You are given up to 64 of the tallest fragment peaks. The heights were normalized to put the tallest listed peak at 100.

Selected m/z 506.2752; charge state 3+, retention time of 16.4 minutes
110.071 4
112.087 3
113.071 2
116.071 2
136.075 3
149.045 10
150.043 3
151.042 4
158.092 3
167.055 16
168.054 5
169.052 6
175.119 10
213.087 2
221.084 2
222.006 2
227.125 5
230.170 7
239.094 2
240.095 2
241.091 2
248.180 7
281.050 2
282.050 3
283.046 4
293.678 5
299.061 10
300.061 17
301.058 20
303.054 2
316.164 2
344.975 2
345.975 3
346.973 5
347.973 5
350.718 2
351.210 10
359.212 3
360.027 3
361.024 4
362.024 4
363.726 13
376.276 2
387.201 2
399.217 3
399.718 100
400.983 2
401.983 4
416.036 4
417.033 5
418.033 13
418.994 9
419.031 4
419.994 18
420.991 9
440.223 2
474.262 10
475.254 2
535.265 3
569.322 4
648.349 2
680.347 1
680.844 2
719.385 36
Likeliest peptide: (+229.16)-EARPDAIMATGR
Estimated confidence: 0.99
Mods: a TMT 6/10/11-plex tag on the N-terminus | Calculated mass: 1515.8031 Da | Matched intensity: 40% | Bond coverage: 6 of 11 | Order not fixed by the main ion series: A2-R3, P4-D5, M8-G11
Matched peaks: R-NH3 immonium 112.087, y1-NH3 158.092, y1 175.119, intact tag 230.170, b3++ 293.678, y3-NH3 316.164, b1 359.212, y4-NH3 387.201, b5++ 399.718, internal ARPD 440.223, y5 535.265, b3-NH3 569.322, y6 648.349, y7 719.385

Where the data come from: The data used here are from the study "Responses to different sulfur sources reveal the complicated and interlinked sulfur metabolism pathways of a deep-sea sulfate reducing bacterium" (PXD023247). Taxonomy: Oceanidesulfovibrio marinus. Sample details: run type: fraction series; strain: CS1; material: cells. Protein digestion was performed with trypsin. Peptides were fragmented with HCD and the spectra were recorded on Q Exactive Plus.